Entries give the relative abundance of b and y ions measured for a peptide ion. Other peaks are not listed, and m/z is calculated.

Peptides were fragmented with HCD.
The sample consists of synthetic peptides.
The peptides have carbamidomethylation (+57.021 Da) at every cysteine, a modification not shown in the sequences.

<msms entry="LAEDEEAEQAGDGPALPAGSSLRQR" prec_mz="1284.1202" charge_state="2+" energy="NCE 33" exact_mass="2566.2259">
<Mz>175.119 185.128 303.178 314.171 429.198 558.241 572.363 626.860 655.370 687.283 741.395 758.320 776.913 803.448 840.942 887.363 905.464 940.982 971.538 1005.504 1015.421 1070.025 1084.622 1086.459 1127.538 1155.659 1227.578 1258.507 1309.734 1481.782 1596.702</Mz>
<intensity>110 20 40 20 30 40 10 20 1000 70 10 90 30 20 130 90 30 120 110 70 70 320 20 70 70 10 20 180 660 20 10</intensity>
<annotation>"y1" "b2" "y2" "b3" "b4" "b5" "y4" "y12++" "y13++" "b6" "y15++" "b7" "y16++" "y7" "y17++" "b8" "y18++" "y19++" "y9" "y20++" "b9" "y21++" "y10" "b10" "y22++" "y11" "y24++" "b12" "y13" "y15" "b16"</annotation>
</msms>

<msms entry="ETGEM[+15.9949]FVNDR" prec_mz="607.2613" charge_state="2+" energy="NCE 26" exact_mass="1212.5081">
<Mz>175.119 231.098 288.119 290.146 399.184 404.189 417.162 463.705 492.216 503.257 542.740 564.197 650.326 711.265 797.361 810.334 926.404 983.425</Mz>
<intensity>140 140 40 180 190 1000 50 60 180 690 220 30 910 30 560 20 80 450</intensity>
<annotation>"y1" "b2" "b3" "y2" "y6++" "y3" "b4" "y7++" "y8++" "y4" "y9++" "b5" "y5" "b6" "y6" "b7" "y7" "y8"</annotation>
</msms>

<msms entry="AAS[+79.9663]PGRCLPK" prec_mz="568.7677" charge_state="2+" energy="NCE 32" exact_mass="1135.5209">
<Mz>143.081 147.113 244.166 310.080 357.250 414.231 497.731 730.403 780.286 827.456 893.370</Mz>
<intensity>40 150 740 80 40 1000 40 70 30 540 110</intensity>
<annotation>"b2" "y1" "y2" "b3" "y3" "y7++" "y8++" "y6" "b7" "y7" "b8"</annotation>
</msms>